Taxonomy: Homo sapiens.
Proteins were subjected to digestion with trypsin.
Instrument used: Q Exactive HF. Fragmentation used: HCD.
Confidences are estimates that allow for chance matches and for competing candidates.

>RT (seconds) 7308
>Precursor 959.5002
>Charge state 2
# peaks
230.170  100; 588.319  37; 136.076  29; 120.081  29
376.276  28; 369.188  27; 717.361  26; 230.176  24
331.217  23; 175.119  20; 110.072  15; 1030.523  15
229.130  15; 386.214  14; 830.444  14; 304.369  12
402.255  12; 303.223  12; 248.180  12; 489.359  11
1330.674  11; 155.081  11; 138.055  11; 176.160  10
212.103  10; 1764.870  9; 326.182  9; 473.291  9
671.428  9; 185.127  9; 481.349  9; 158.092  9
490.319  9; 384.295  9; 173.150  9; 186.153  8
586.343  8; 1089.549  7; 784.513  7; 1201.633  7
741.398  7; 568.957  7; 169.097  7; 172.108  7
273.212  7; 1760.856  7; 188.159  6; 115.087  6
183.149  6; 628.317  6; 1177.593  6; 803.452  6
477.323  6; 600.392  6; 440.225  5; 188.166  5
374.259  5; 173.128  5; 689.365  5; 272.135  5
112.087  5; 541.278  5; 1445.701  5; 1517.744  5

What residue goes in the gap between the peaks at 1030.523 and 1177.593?
The residue mass of phenylalanine (F) is 147.068, which matches the gap of 147.070.

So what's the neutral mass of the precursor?
1916.986 Da, which is the difference m/z − 1.00728 multiplied by 2.

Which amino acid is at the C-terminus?
Arginine, i.e. R.

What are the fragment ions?
175.12,y1+ +R
386.21,y4+ +PGG
628.32,y8+
741.40,y9+ +L
1201.63,y13+
1330.67,y14+ +E
1445.70,y15+ +D
331.22,b1+ +(+229.16)-T
402.26,b2+ +A
473.29,b3+ +A
588.32,b4+ +D
717.36,b5+ +E
830.44,b6+ +L
1030.52,b8+ +EA
1177.59,b9+ +F
158.09,y1-NH3+
272.14,y3-NH3+
369.19,y4-NH3+
440.23,y5-NH3+
303.22,a1+
374.26,a2+
689.37,a5+
212.10,int. PGG
112.09,imm(R-NH3)
120.08,imm(F)
230.17,cleaved tag

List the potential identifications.
1. (+229.16)-TAADELEAFLGGGAPGGR	99%

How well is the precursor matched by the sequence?
theoretical_mz=959.4970; error=+3.3 ppm.

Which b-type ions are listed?
b1, b2, b3, b4, b5, b6, b8 and b9.